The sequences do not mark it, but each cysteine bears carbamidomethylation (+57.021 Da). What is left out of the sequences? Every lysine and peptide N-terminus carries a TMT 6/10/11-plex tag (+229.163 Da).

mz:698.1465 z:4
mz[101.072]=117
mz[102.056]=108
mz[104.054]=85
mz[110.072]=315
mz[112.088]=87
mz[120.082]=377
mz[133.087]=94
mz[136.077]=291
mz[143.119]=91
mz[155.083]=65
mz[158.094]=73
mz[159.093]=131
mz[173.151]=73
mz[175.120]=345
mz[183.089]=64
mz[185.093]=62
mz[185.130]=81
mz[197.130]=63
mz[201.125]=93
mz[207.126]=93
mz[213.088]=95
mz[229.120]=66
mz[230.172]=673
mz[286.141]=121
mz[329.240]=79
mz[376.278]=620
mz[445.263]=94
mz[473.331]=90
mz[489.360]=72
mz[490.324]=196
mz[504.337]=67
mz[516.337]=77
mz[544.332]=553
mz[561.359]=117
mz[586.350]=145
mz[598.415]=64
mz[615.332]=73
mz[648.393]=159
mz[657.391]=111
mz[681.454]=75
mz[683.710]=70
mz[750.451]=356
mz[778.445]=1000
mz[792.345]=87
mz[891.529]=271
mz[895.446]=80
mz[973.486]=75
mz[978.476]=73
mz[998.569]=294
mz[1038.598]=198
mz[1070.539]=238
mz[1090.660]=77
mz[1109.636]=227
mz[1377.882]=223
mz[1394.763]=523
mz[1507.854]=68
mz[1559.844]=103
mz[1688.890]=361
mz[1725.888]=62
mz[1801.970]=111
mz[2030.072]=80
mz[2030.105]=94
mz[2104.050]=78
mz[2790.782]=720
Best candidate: FLPVGPLHPENEQLIDISGQK [good]
Formula: C122[13C]8H207N29[15N]2O36; Calculated mass: 2788.5529 Da; Cleavages seen: 7 of 20; Taxon: Cupriavidus necator; Precursor neutral mass: 2788.557 Da; Stretches of unproven order: F1-L2, P3-H8, P9-E12, Q13-I17
Assigned peaks: imm. Q (101.07), imm. E (102.06), imm. H (110.07), imm. F (120.08), intact tag (230.17), y1 (376.28), b2 (490.32), y2 (504.34), y3-NH3 (544.33), y3 (561.36), y4 (648.39), b8 (1090.66), b12 (1559.84), y16-NH3 (2030.07)

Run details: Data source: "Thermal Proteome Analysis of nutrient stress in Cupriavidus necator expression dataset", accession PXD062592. Sampled organism(s): Cupriavidus necator H16. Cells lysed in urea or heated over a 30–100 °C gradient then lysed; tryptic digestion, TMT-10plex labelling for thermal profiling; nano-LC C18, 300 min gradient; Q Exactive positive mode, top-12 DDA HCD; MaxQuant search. Sample conditions: strain: H16; material: cells. The proteins underwent trypsin digestion. Acquisition was done on Q Exactive. Charge deconvolution was applied to those fragments whose charge was readable.